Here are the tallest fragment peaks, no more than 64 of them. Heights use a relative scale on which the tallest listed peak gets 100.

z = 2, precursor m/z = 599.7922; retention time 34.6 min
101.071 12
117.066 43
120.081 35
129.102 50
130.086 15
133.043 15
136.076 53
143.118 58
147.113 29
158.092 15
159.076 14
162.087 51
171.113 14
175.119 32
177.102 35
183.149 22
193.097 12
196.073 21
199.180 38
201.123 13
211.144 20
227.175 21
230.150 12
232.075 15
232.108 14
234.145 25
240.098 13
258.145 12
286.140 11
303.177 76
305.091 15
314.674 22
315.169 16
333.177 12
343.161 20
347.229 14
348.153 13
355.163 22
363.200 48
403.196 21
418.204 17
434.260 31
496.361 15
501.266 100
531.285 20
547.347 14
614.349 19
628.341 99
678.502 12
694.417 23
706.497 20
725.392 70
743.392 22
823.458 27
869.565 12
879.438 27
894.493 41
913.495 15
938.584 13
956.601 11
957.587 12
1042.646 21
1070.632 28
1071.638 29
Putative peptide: (+57.02)-SC(+57.02)AEFLSLSK
ID confidence: 80%
Precursor neutral mass: 1197.570 Da
Fragment annotation:
101.071 12 unassigned
117.066 43 a(1)
120.081 35 immonium F
129.102 50 y(1)-H2O
130.086 15 y(1)-NH3
133.043 15 immonium C(cam)
136.076 53 unassigned
143.118 58 unassigned
147.113 29 y(1)
158.092 15 unassigned
159.076 14 unassigned
162.087 51 unassigned
171.113 14 unassigned
175.119 32 unassigned
177.102 35 unassigned
183.149 22 unassigned
193.097 12 unassigned
196.073 21 unassigned
199.180 38 unassigned
201.123 13 unassigned
211.144 20 unassigned
227.175 21 unassigned
230.150 12 unassigned
232.075 15 unassigned
232.108 14 unassigned
234.145 25 y(2)
240.098 13 unassigned
258.145 12 unassigned
286.140 11 unassigned
303.177 76 unassigned
305.091 15 b(2)
314.674 22 unassigned
315.169 16 unassigned
333.177 12 unassigned
343.161 20 unassigned
347.229 14 y(3)
348.153 13 unassigned
355.163 22 unassigned
363.200 48 unassigned
403.196 21 unassigned
418.204 17 unassigned
434.260 31 y(4)
496.361 15 unassigned
501.266 100 unassigned
531.285 20 unassigned
547.347 14 y(5)
614.349 19 unassigned
628.341 99 unassigned
678.502 12 unassigned
694.417 23 y(6)
706.497 20 unassigned
725.392 70 unassigned
743.392 22 unassigned
823.458 27 y(7)
869.565 12 unassigned
879.438 27 unassigned
894.493 41 y(8)
913.495 15 unassigned
938.584 13 unassigned
956.601 11 unassigned
957.587 12 unassigned
1042.646 21 unassigned
1070.632 28 unassigned
1071.638 29 unassigned

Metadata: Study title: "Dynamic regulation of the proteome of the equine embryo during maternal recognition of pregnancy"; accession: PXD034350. The analysed material came from Equus caballus. The study examines how the proteome and transcriptome of the equine embryo change during maternal recognition of pregnancy. Embryos were collected by uterine flushing from mares on days 10 to 13 after ovulation, and proteins were compared mainly between small (≤5 mm) and large (≥7 mm) embryos. Recorded for this sample: material: embryo (conceptus). The protease here was trypsin. Instrument = Q Exactive HF; fragmentation = HCD.